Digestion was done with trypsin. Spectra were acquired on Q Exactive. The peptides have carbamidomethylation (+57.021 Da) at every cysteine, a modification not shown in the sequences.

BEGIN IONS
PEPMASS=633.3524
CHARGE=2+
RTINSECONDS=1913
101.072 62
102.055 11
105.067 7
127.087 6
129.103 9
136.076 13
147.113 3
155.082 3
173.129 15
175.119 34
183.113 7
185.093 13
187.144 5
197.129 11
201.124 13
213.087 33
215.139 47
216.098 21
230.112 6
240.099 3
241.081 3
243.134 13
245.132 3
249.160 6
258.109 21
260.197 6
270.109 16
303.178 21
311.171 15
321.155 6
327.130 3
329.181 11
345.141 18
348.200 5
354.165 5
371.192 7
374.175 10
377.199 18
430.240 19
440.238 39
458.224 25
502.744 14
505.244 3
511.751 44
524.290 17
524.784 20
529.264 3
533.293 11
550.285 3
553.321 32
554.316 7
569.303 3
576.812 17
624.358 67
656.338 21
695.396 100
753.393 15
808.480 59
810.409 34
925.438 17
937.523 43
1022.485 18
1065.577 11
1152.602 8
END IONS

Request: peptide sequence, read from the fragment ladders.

With a charge of 2+, the precursor at m/z 633.3524 amounts to 1264.690 Da as a neutral molecule.

y series, reading in from the C-terminus, initial value water plus a proton (19.018):
y1 175.119: +156.101 = R
y2 303.178: +128.059 = Q
y3 440.238: +137.060 = H
y4 553.321: +113.083 = L/I
y5 624.358: +71.037 = A
y6 695.396: +71.038 = A
y7 808.480: +113.084 = L/I
y8 937.523: +129.043 = E
y9 1065.577: +128.054 = Q
y10 1152.602: +87.025 = S
From the final y ion to the full peptide (MH+): 113.10 = L/I

With a proton (1.007) as the starting point, the b ladder from the N-terminus reads:
b2 201.124: +200.117 = perhaps L/I + S, or T + V (order unknown)
b3 329.181: +128.057 = Q
b4 458.224: +129.043 = E

So the match is LSQELAALHQR, and its mass works out to 1264.689 Da. The masses do not tell L from I, so that choice is not read from the ladders.

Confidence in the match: 99%
Annotated peaks: 101.072 = immonium Q; 102.055 = immonium E; 173.129 = a2; 175.119 = y1; 183.113 = b2-H2O; 201.124 = b2; 216.098 = internal-SQ; 230.112 = internal-QE-CO; 240.099 = internal-QE-H2O; 258.109 = internal-QE; 303.178 = y2; 311.171 = b3-H2O; 327.130 = internal-SQE-H2O; 329.181 = b3; 345.141 = internal-SQE; 348.200 = y6^2+; 371.192 = internal-QEL; 440.238 = y3; 458.224 = b4; 524.290 = y9-H2O^2+; 524.784 = y9-NH3^2+; 533.293 = y9^2+; 553.321 = y4; 576.812 = y10^2+; 624.358 = y5; 695.396 = y6; 808.480 = y7; 937.523 = y8; 1065.577 = y9; 1152.602 = y10
Probable second peptide in the scan: ELPDGPPEGPTR (2+, m/z 632.81): 243.134 = b2; 430.240 = y4; 656.338 = y6; 753.393 = y7; 810.409 = y8; 925.438 = y9; 1022.485 = y10